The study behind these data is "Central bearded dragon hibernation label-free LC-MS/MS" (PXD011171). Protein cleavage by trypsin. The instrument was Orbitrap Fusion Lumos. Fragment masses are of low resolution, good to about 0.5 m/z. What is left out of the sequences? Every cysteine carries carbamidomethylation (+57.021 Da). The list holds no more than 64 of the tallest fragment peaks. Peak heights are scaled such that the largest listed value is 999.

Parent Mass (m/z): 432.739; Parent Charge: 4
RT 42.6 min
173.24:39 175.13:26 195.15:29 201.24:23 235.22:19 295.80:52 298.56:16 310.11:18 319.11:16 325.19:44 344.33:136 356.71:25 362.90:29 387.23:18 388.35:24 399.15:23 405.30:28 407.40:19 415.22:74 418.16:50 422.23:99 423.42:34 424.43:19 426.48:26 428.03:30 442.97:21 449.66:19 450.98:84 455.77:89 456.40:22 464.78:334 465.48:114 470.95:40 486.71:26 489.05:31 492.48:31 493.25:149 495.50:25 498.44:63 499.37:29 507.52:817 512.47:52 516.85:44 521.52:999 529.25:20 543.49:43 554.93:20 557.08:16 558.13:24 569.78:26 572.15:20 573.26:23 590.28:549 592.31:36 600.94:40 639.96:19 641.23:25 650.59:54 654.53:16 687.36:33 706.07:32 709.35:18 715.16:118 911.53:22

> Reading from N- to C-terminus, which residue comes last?
R, that is, arginine.

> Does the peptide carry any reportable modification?
No, none.

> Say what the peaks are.
mz,ion
175.13,y1
422.23,y3
493.25,y4
590.28,y5
687.36,y6
344.33,y6++
529.25,y10++
464.78,b9++
521.52,b10++
455.77,b9-H2O++
423.42,y3 M+1

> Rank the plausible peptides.
TGRSIRGLSLPPACSR (confidence 99%)

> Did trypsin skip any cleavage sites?
The missed-cleavage count is 2, with no cut after R3 and R6.

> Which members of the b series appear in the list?
b9 and b10.

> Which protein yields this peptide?
Creatine kinase S-type, mitochondrial (CKMT2, A0A6J0TID5), residues 167 to 182; the same sequence is also encoded elsewhere (other genes: 1).

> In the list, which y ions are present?
y1, y3, y4, y5, y6 and y10.